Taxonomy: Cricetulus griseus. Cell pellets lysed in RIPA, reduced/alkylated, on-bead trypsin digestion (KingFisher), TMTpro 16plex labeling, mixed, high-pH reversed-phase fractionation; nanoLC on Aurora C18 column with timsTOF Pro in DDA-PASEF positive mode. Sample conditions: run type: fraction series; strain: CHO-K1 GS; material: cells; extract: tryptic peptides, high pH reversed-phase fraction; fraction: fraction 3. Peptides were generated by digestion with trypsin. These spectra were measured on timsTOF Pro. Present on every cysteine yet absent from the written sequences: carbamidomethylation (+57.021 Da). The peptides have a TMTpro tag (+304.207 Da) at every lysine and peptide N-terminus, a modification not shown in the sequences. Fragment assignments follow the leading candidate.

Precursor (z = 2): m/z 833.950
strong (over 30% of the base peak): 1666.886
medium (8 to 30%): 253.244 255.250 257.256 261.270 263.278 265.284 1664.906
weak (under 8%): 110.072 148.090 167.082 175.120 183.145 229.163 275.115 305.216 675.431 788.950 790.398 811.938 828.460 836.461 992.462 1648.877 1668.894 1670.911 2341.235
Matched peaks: 175.120 -> y1 +R; 992.462 -> y8; 675.431 -> b4; 1666.886 -> precursor; 305.216 -> whole tag
Sequences that fit:
1. GSIITTPCVVCR | 60%